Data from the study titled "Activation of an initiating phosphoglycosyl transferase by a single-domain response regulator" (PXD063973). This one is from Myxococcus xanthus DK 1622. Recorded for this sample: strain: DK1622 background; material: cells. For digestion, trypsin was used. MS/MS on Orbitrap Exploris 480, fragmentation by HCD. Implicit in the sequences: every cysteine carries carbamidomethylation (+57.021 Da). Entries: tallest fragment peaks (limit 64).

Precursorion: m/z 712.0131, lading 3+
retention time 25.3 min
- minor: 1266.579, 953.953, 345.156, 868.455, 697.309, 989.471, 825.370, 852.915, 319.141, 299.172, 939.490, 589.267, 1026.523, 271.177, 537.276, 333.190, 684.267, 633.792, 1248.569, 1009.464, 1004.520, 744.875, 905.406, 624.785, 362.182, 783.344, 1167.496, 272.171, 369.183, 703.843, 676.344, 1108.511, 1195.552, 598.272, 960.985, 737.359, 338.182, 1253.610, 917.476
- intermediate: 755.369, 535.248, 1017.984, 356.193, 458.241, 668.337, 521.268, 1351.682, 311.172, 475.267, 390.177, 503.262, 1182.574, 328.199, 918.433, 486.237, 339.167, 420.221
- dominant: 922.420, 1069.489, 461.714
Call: VGAAMSEHPDISAISFTGSTR
ID confidence: 99%
PTMs: none
Molecular formula: C90H144N26O32S
Precursor error: +0.7 ppm
Backbone bonds with an ion: 14 of 20
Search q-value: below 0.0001
From protein: 2-aminomuconic semialdehyde dehydrogenase (MXAN_0921, Q1DDU1)
Protein's organism: Myxococcus xanthus
Measured neutral mass: 2133.017 Da
Fragment matches:
y7 755.37
y20++ 1017.98
y6 668.34
y5 521.27
y13 1351.68
y5-H2O 503.26
y17++ 918.43
y4 420.22
b13 1266.58
y18++ 953.95
y8 868.46
y19++ 989.47
y16++ 852.92
b4 299.17
y9 939.49
b12-H2O++ 589.27
y10 1026.52
a4 271.18
b13++ 633.79
b13-H2O 1248.57
y20-NH3++ 1009.46
y14++ 744.88
b13-H2O++ 624.79
b8 783.34
y7-H2O++ 369.18
y13++ 676.34
b11 1108.51
b12 1195.55
b12++ 598.27
y7-H2O 737.36